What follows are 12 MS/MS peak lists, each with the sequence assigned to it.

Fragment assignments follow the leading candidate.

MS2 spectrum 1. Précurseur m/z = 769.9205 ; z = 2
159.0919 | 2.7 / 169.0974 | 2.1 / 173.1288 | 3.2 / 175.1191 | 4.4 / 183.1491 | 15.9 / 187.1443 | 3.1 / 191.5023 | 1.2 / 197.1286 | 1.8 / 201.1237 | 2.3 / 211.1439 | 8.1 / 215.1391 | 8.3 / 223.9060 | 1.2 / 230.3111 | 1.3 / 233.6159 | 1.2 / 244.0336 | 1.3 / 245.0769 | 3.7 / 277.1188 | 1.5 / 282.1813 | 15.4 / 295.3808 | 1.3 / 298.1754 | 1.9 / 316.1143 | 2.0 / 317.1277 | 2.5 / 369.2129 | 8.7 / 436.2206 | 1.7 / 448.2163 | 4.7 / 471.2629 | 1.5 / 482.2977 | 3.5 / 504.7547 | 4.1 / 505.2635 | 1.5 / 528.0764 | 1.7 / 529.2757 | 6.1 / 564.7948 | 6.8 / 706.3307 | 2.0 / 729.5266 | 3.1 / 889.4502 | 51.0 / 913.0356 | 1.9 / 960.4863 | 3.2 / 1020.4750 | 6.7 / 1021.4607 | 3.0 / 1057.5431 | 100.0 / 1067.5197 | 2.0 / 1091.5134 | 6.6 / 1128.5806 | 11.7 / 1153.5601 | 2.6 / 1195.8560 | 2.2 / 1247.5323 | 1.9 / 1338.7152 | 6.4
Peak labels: y11 = 1057.5431, y9 = 889.4502, int PI-28 = 183.1491, int PIA = 282.1813, y12 = 1128.5806, int SPIA = 369.2129, int PI = 211.1439, y12(2+) = 564.7948, y14 = 1338.7152, y11(2+) = 529.2757, y1 = 175.1191, b5 = 482.2977, a2 = 173.1288, y10 = 960.4863, b2 = 201.1237, int AP = 169.0974, b3 = 298.1754, y9-18(2+) = 436.2206
Proposed peptide: LSPIAPAPGFSPSAAR (very likely)
Modified residues: none
Molecular formula: C70H111N19O20
Precursor error: +0.8 ppm
Matched intensity: 76%
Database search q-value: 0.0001

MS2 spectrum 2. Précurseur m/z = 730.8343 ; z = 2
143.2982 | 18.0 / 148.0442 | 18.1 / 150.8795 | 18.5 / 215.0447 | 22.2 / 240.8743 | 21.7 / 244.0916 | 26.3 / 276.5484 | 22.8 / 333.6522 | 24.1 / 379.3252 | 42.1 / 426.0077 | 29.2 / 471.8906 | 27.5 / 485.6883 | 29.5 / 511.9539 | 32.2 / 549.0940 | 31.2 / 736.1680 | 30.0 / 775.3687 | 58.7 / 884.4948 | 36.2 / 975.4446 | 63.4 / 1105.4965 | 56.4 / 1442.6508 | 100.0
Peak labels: y8 = 975.4446, y6 = 775.3687, b2 = 244.0916
Proposed peptide: QDLEEAQNEQTR (very likely)
Modified residues: none
Molecular formula: C57H93N19O26
Precursor error: +0.1 ppm
Matched intensity: 21%
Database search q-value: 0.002
From protein: Kinesin-like protein KIF3C (Kif3c, O35066)

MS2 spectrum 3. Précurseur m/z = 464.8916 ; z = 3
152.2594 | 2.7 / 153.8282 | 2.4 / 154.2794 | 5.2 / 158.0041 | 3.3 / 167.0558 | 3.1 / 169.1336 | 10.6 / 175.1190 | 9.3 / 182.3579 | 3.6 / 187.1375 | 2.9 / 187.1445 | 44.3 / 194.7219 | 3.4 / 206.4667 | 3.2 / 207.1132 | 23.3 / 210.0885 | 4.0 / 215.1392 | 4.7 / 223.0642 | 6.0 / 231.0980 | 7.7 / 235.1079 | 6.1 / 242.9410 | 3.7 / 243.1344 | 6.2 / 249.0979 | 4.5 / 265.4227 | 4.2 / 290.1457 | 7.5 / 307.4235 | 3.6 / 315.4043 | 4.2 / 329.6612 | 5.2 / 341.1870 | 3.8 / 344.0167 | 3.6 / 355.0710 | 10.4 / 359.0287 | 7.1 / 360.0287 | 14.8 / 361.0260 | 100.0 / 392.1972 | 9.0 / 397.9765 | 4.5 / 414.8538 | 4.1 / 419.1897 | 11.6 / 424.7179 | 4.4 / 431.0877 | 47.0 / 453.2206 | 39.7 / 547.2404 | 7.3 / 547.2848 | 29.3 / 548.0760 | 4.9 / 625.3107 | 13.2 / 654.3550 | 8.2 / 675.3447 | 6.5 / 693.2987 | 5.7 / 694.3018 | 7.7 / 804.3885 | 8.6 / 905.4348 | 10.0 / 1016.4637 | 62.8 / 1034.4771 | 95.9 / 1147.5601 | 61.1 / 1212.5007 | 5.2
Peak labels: y8 = 1034.4771, y8-18 = 1016.4637, y9 = 1147.5601, int TI-28 = 187.1445, y7(2+) = 453.2206, y4 = 547.2848, y3 = 419.1897, y7 = 905.4348, y1 = 175.1190, y6 = 804.3885, int ET = 231.0980, y2 = 290.1457, y5 = 675.3447, int IE = 243.1344, y5-17(2+) = 329.6612, int TI = 215.1392
Proposed peptide: GSTIETEQKEDR (near certain)
Modified residues: none
Molecular formula: C55H93N17O25
Precursor error: +0.1 ppm
Matched intensity: 53%
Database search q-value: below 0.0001
From protein: Protein enabled homolog (Enah, Q03173)

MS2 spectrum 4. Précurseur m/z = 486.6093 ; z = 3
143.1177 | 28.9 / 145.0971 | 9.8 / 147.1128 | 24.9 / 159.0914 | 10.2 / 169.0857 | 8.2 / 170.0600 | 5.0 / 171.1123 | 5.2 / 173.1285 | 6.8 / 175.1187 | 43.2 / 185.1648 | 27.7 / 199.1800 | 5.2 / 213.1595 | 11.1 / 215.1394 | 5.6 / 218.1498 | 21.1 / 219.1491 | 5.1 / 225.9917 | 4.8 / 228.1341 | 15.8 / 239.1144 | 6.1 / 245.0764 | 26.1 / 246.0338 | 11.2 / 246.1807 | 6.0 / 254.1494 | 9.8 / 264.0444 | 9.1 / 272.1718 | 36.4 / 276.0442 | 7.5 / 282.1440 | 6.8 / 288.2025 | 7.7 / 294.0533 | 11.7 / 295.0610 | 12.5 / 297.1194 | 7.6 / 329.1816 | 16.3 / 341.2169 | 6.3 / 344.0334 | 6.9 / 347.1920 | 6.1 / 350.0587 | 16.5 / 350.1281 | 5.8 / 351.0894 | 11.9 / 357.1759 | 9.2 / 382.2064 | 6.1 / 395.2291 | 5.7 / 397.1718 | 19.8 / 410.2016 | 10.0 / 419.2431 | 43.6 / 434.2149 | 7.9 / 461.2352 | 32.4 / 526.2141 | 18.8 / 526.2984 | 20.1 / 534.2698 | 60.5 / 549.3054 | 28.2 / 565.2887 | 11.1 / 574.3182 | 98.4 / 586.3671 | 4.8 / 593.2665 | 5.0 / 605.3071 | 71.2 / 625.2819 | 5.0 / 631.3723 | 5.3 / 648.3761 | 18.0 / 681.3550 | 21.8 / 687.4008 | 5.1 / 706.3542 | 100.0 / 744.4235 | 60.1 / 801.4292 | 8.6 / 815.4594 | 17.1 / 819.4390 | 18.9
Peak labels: y6 = 706.3542, y5 = 605.3071, y4 = 534.2698, y3 = 419.2431, y1 = 175.1187, a2 = 185.1648, b5 = 526.2984, y7 = 819.4390, b2 = 213.1595, y7-18 = 801.4292, y2 = 288.2025, b3 = 341.2169
Proposed peptide: LVQQGLLTADMLR (near certain)
Modified residues: none
Molecular formula: C63H112N18O19S
Precursor error: -0.8 ppm
Matched intensity: 36%
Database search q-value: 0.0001
From protein: ATP-dependent RNA helicase SUPV3L1, mitochondrial (Supv3l1, Q80YD1)

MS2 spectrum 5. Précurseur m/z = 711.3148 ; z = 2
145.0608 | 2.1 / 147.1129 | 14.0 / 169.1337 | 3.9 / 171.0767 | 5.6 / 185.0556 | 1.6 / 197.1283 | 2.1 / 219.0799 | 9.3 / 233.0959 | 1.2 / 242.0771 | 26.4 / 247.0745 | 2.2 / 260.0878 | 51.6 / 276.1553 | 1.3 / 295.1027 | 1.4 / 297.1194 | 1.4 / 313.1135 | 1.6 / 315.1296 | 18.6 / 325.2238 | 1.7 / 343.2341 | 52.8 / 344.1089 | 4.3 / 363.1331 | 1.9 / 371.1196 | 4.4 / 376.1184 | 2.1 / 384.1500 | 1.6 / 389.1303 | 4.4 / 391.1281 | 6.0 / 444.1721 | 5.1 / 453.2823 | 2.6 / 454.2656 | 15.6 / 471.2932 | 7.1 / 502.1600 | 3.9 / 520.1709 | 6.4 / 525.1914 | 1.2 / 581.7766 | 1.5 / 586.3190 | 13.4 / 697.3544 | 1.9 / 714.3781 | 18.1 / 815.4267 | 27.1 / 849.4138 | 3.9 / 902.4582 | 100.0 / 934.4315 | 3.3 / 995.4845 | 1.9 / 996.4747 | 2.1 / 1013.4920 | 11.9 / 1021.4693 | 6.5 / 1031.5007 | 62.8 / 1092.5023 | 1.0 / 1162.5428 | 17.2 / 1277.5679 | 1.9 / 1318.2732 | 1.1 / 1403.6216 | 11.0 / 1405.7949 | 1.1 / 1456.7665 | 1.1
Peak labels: y8 = 902.4582, y9 = 1031.5007, y3 = 343.2341, b3 = 260.0878, y7 = 815.4267, b3-18 = 242.0771, y6 = 714.3781, y10 = 1162.5428, y4-17 = 454.2656, y1 = 147.1129, y5 = 586.3190, y9-18 = 1013.4920, int DM-28 = 219.0799, y4 = 471.2932, b5 = 520.1709, b4 = 391.1281, int PV-28 = 169.1337, b5-18 = 502.1600, y4-18 = 453.2823, int DM = 247.0745, b2 = 145.0608, int PV = 197.1283, int DME = 376.1184, y6-17 = 697.3544, y11 = 1277.5679, a4 = 363.1331, y3-18 = 325.2238, y10(2+) = 581.7766
Proposed peptide: GSDMESTQDQPVK (near certain)
Modified residues: none
Molecular formula: C56H92N16O25S
Precursor error: +0.7 ppm
Matched intensity: 84%
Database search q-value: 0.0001
From protein: Glycylpeptide N-tetradecanoyltransferase 1 (Nmt1, O70310)

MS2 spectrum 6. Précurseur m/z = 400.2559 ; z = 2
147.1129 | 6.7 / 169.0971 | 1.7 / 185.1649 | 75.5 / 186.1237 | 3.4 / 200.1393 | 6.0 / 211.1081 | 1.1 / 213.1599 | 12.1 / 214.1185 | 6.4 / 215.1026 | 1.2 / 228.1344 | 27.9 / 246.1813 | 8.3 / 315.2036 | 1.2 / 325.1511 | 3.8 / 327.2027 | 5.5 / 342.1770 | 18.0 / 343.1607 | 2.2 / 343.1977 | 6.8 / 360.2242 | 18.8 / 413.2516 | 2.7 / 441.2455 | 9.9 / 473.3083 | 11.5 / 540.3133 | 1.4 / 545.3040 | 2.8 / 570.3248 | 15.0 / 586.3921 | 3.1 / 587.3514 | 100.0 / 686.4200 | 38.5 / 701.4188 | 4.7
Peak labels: y5 = 587.3514, a2 = 185.1649, y6 = 686.4200, int NL = 228.1344, y3 = 360.2242, int NLN = 342.1770, y5-17 = 570.3248, b2 = 213.1599, y4 = 473.3083, int VNLN = 441.2455, y2 = 246.1813, y3-17 = 343.1977, y1 = 147.1129, int VN = 214.1185, int NL-28 = 200.1393, b3 = 327.2027, int VN-28 = 186.1237
Proposed peptide: LVNLNVK (very likely) / IVNLNVK (long shot)
Modified residues: none
Molecular formula: C36H66N10O10
Precursor error: +1.1 ppm
Matched intensity: 93%
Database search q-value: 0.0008

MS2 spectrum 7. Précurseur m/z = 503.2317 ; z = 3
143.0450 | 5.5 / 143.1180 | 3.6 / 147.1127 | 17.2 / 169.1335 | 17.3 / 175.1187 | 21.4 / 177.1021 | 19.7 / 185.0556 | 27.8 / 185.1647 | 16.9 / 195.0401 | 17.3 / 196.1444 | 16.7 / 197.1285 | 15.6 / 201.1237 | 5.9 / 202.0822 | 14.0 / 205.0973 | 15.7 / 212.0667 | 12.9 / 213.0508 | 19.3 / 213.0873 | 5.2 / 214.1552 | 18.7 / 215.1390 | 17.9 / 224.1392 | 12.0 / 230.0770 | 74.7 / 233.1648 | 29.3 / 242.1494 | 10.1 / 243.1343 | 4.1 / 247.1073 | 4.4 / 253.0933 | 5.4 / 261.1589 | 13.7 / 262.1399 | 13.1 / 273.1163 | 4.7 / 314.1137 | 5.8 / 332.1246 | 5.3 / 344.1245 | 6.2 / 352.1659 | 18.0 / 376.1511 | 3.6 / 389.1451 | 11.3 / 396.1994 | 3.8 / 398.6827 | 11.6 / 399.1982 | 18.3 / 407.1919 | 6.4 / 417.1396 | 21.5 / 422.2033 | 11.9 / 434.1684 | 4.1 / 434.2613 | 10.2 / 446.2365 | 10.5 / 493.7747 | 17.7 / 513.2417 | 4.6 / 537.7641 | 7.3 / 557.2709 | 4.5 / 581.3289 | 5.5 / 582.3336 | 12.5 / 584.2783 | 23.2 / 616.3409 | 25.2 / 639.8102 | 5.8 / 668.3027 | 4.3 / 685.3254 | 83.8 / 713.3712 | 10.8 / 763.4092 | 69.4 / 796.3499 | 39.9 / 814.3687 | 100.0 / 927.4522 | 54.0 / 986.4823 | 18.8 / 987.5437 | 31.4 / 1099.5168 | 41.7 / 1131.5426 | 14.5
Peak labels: y7 = 814.3687, y6 = 685.3254, b2 = 230.0770, y8 = 927.4522, int FI-28 = 233.1648, y5 = 584.2783, b4-17 = 417.1396, int FG-28 = 177.1021, b2-17 = 213.0508, y3 = 399.1982, int FGF = 352.1659, int IE-28 = 215.1390, y1 = 147.1127, int FG = 205.0973, y10 = 1131.5426, a2 = 202.0822, int FI = 261.1589, y2 = 262.1399, b2-18 = 212.0667, y7-18(2+) = 398.6827, y9(2+) = 537.7641, y11(2+) = 639.8102, int HD = 253.0933, y4 = 513.2417, y10-18(2+) = 557.2709, y6-17 = 668.3027, int IE = 243.1343, b4 = 434.1684
Proposed peptide: DNFGFIETANHDK (near certain)
Modified residues: none
Molecular formula: C66H94N18O23
Precursor error: -0.4 ppm
Matched intensity: 53%
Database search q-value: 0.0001
From protein: Cold shock domain-containing protein E1 (Csde1, Q91W50)

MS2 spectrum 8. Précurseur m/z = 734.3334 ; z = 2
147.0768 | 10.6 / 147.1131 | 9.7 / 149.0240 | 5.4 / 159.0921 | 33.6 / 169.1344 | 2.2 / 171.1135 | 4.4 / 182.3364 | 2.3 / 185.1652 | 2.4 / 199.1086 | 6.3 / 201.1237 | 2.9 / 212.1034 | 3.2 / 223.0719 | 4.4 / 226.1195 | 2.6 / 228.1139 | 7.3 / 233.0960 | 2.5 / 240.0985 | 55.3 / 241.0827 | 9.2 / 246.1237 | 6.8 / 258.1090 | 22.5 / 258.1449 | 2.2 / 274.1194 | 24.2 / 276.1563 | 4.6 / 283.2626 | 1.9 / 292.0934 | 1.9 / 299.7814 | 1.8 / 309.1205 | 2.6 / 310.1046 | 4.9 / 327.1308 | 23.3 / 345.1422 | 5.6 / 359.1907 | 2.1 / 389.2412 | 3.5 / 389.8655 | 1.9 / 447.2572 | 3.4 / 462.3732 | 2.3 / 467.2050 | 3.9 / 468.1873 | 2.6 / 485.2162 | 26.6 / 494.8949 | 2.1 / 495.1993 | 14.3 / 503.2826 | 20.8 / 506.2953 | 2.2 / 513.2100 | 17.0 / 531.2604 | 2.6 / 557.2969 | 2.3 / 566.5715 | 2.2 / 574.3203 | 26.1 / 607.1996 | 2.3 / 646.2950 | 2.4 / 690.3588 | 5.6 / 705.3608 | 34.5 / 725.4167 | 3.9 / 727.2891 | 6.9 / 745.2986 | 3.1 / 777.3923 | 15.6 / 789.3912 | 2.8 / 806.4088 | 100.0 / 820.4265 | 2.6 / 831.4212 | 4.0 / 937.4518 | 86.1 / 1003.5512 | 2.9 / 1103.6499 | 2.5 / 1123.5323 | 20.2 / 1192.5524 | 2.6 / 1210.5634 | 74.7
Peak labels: y7 = 806.4088, y8 = 937.4518, y10 = 1210.5634, b2-18 = 240.0985, y6 = 705.3608, imm(W) = 159.0921, y5 = 574.3203, int SW = 274.1194, b3-18 = 327.1308, b2 = 258.1090, y4 = 503.2826, y9 = 1123.5323, b4-18 = 513.2100, y1 = 147.1131, b2-17 = 241.0827, int SW-28 = 246.1237, b3 = 345.1422, y2 = 276.1563, y3 = 389.2412, b6-18 = 745.2986, y10-18 = 1192.5524, int MT = 233.0960, y5-17 = 557.2969, y2-18 = 258.1449
Proposed peptide: EQSWMTMANLEK (near certain)
Modified residues: none
Molecular formula: C62H98N16O21S2
Precursor error: -0.8 ppm
Matched intensity: 76%
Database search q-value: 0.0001
From protein: DnaJ homolog subfamily C member 21 (Dnajc21, E9Q8D0)

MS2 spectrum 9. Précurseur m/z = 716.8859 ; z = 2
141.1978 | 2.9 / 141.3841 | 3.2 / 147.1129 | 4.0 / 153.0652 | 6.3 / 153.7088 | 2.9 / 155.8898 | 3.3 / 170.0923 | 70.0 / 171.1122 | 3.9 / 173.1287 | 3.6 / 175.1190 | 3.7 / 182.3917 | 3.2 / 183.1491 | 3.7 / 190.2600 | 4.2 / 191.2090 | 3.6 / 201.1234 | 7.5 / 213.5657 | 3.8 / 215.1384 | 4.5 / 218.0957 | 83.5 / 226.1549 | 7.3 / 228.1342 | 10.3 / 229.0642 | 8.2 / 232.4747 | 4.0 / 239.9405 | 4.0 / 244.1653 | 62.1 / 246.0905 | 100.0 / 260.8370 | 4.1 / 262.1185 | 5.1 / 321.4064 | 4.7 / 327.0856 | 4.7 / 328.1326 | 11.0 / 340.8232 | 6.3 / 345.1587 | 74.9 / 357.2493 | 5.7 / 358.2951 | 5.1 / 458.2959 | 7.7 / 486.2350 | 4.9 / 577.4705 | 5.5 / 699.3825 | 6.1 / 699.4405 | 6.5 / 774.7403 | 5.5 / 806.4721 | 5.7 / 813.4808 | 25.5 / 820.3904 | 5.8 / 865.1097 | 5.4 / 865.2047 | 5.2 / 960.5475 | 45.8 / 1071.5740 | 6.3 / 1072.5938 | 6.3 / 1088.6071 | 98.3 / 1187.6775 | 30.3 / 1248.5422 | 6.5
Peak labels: b2 = 246.0905, y9 = 1088.6071, a2 = 218.0957, b3 = 345.1587, y2 = 244.1653, y8 = 960.5475, y10 = 1187.6775, y7 = 813.4808, b3-17 = 328.1326, int VQ = 228.1342, b2-17 = 229.0642, y4 = 458.2959, y2-18 = 226.1549, y6 = 699.4405, y9-17 = 1071.5740, y3 = 357.2493, int FN = 262.1185, int TL = 215.1384, y1 = 147.1129
Proposed peptide: NMVQFNLQTLPK (near certain)
Modified residues: none
Molecular formula: C64H105N17O18S
Precursor error: +2.0 ppm
Matched intensity: 73%
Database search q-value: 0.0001
From protein: Eukaryotic translation initiation factor 3 subunit D (Eif3d, O70194)

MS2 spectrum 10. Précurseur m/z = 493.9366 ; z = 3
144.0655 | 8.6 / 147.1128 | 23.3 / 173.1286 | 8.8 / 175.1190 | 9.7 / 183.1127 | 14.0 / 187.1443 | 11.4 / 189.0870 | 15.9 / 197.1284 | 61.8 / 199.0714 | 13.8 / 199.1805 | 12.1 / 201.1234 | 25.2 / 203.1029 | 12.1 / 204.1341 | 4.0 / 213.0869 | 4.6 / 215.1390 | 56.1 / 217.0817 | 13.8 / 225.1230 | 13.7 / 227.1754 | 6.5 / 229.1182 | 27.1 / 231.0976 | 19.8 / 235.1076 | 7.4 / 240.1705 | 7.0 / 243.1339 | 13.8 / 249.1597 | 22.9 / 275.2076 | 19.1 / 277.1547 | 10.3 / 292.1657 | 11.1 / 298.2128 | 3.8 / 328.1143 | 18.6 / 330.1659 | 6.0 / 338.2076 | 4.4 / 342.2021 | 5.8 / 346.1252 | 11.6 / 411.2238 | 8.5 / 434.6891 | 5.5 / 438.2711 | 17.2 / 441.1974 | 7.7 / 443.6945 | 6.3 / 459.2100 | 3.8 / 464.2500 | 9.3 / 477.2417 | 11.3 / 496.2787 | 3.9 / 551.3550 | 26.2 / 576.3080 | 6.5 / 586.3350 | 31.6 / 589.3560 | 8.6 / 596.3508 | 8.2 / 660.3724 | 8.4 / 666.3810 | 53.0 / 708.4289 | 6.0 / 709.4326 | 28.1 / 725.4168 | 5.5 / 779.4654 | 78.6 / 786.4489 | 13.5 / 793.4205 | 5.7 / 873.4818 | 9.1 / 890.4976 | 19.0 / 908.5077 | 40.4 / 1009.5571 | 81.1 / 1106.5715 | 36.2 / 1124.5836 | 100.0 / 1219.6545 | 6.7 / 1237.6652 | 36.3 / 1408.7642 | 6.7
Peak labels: y9 = 1124.5836, y8 = 1009.5571, y6 = 779.4654, a2 = 215.1390, y5 = 666.3810, y7 = 908.5077, y10 = 1237.6652, y9-18 = 1106.5715, int LD = 229.1182, y4 = 551.3550, int LD-28 = 201.1234, y1 = 147.1128, int LY-28 = 249.1597, int TE = 231.0976, y2 = 275.2076, y7-18 = 890.4976, int DTE-18 = 328.1143, y3 = 438.2711, int DT-28 = 189.0870, int DT = 217.0817, int DT-18 = 199.0714, b2 = 243.1339, b2-18 = 225.1230, int TE-28 = 203.1029, int LL-28 = 199.1805, int DTE = 346.1252, int YK = 292.1657, int LY = 277.1547, y10-18 = 1219.6545, int LL = 227.1754, int LDT = 330.1659, int LLD = 342.2021, int TE-18 = 213.0869, b3-18 = 338.2076, y8-18(2+) = 496.2787, int LDTE = 459.2100
Proposed peptide: ELLDTELDLYKK (near certain)
Modified residues: none
Molecular formula: C67H110N14O23
Precursor error: +0.8 ppm
Matched intensity: 73%
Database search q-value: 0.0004
From protein: RNA-binding protein 26 (Rbm26, Q6NZN0)

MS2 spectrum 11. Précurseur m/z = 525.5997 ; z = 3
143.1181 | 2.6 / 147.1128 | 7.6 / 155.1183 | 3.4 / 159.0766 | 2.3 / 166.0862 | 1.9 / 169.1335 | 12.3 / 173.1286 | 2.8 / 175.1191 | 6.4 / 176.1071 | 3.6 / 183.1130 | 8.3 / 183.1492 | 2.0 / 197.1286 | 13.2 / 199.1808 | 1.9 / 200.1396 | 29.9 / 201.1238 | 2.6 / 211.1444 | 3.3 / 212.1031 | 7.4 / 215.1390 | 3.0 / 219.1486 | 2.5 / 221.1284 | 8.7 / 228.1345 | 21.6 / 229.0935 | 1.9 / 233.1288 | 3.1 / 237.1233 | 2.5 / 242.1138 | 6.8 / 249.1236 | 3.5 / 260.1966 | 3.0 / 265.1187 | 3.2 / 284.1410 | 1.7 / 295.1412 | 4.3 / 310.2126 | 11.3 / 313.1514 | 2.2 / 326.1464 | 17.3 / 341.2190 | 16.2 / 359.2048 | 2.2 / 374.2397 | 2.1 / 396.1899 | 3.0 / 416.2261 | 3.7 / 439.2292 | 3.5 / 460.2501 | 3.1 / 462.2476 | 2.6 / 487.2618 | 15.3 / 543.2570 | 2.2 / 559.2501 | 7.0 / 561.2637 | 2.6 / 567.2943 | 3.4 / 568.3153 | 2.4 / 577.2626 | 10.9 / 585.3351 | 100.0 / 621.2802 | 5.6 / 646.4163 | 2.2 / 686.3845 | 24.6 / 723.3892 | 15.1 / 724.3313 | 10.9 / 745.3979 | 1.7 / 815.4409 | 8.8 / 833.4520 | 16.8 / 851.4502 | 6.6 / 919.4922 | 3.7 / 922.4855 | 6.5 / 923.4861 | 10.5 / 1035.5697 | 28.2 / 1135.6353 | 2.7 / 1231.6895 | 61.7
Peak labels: y5 = 585.3351, y6 = 686.3845, int PNN = 326.1464, y7 = 833.4520, b7-18 = 724.3313, b6-18 = 577.2626, y7-18 = 815.4409, y1 = 147.1128, b3-18 = 242.1138, y11(3+) = 439.2292, int TFF = 396.1899, y2 = 260.1966, b2 = 159.0766, b4-18 = 313.1514, y3 = 374.2397
Proposed peptide: TGTAYTFFTPNNIK (near certain)
Modified residues: none
Molecular formula: C73H107N17O22
Precursor error: -0.2 ppm
Matched intensity: 37%
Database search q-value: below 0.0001
From protein: Probable ATP-dependent RNA helicase DDX5 (Ddx5, Q61656)

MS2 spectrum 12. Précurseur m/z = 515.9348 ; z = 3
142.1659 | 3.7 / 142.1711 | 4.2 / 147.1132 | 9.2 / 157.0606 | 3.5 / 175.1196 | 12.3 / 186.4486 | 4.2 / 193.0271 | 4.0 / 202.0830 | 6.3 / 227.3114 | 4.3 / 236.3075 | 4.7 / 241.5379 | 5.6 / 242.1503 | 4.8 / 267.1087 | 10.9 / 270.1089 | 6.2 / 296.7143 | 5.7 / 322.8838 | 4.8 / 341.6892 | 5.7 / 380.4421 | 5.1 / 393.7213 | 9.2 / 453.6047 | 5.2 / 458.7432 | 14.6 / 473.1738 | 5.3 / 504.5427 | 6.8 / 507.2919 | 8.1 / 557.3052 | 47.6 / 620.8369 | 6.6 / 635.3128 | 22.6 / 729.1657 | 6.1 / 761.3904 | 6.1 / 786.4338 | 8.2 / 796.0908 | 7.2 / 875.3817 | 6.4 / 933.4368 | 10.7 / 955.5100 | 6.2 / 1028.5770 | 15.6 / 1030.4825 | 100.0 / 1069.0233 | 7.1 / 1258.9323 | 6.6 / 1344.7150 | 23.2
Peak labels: y14 = 1344.7150, y11 = 1028.5770, y8(2+) = 393.7213, y1 = 147.1132, y8 = 786.4338, y13-17(2+) = 620.8369, b2 = 202.0830
Proposed peptide: NSSQTGGKPGSSPITK (very likely)
Modified residues: none
Molecular formula: C63H108N20O25
Precursor error: +2.0 ppm
Matched intensity: 18%
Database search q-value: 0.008
From protein: Mediator of RNA polymerase II transcription subunit 1 (Med1, Q925J9)

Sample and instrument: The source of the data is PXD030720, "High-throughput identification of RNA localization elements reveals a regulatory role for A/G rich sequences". Material from Mus musculus was analysed. The digesting enzyme was trypsin. Analysis was carried out on Q Exactive HF. Fragments with a clear isotope pattern were recalculated as singly charged ions.